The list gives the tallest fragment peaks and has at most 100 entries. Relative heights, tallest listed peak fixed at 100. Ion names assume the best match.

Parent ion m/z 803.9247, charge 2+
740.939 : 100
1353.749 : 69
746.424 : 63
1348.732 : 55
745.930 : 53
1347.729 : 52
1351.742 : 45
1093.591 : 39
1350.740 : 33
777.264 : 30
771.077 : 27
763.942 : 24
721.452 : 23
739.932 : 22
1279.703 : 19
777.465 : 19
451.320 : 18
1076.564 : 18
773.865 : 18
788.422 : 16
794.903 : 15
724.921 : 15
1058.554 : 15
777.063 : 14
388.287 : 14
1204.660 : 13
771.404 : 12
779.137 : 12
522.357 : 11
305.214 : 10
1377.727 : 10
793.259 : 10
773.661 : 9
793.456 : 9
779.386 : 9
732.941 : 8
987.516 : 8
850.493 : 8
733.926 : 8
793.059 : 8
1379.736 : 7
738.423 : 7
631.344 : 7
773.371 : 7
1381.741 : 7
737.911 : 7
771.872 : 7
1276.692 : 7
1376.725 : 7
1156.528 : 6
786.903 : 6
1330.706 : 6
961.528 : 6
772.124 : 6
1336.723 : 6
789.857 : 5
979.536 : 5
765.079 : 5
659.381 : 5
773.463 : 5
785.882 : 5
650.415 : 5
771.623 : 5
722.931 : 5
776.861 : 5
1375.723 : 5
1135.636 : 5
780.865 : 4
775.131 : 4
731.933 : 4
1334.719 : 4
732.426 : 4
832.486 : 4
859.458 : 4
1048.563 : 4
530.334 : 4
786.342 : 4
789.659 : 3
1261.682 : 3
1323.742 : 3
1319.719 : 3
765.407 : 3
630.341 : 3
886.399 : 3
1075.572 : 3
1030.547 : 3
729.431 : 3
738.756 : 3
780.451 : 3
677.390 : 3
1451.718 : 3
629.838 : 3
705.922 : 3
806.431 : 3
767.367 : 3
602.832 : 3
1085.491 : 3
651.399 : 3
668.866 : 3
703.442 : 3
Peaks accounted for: 451.320 is y1, 522.357 is y2, 650.415 is y3, 721.452 is y4, 850.493 is y5, 979.536 is y6, 1135.636 is y7, 886.399 is b4, 1085.491 is b6, 1156.528 is b7, 703.442 is y4-H2O, 832.486 is y5-H2O, 961.528 is y6-H2O, 530.334 is b2-H3PO4, 659.381 is b3-H3PO4, 788.422 is b4-H3PO4, 859.458 is b5-H3PO4, 987.516 is b6-H3PO4, 1058.554 is b7-H3PO4, 305.214 is tag ion
Top hit: (+304.21)-S(+79.97)REEAQAK(+304.21) (confidence 90%)
Mods: a TMTpro tag on the N-terminus, phosphorylation on S1 and a TMTpro tag on K8; Elemental formula: C52[13C]14H114N15[15N]4O24P; Calculated mass: 1605.8373 Da; Explained intensity: 13%; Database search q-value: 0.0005; Protein's organism: Mus musculus; Neutral mass: 1605.835 Da

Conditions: Organism: Mus musculus. The digestion used trypsin. Instrument used: Orbitrap Eclipse. Fragmentation used: CID.